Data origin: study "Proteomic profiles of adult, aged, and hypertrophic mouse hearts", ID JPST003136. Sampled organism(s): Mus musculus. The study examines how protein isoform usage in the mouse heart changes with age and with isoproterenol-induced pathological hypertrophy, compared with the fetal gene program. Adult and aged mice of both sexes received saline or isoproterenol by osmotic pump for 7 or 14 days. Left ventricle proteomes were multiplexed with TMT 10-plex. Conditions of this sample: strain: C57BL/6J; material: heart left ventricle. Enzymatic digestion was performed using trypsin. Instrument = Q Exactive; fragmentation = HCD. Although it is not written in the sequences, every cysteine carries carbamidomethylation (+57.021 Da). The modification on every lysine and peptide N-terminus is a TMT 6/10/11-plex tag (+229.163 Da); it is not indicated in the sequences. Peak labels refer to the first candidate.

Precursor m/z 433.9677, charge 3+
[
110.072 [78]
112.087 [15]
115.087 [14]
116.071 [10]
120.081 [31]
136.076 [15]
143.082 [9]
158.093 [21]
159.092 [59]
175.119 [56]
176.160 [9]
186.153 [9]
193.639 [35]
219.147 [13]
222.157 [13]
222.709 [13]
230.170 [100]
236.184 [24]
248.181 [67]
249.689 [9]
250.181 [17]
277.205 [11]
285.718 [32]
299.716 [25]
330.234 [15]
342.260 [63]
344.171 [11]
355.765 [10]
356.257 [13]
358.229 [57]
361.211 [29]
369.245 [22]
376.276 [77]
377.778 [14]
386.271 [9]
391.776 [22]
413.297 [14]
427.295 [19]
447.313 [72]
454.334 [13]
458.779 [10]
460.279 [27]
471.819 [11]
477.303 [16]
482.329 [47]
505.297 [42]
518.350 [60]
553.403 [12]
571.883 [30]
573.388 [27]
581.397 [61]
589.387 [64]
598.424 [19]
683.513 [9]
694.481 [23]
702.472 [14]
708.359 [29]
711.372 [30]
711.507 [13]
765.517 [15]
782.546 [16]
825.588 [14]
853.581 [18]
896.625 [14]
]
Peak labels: 376.276 (y1 +K), 447.313 (y2 +A), 518.350 (y3 +A), 589.387 (y4 +A), 702.472 (y5 +I), 386.271 (b1 +R), 193.639 (b1++), 250.181 (b2++ +L), 598.424 (b3 +V), 299.716 (b3++), 711.507 (b4 +I), 356.257 (b4++), 782.546 (b5 +A), 391.776 (b5++), 853.581 (b6 +A), 427.295 (b6++), 482.329 (b2-NH3), 581.397 (b3-NH3), 694.481 (b4-NH3), 765.517 (b5-NH3), 683.513 (a4), 825.588 (a6), 112.087 (immonium R-NH3), 230.170 (cleaved tag)
Proposed peptide: RLVIAAAK (0.85); or RIVIAAAK (0.10)
Modified residues: only the fixed ones
Molecular formula: C54[13C]8H112N14[15N]2O13
Mass error: +0.7 ppm
Matched intensity: 44%
Bond coverage: 7 of 7
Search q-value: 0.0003
Measured neutral mass: 1298.881 Da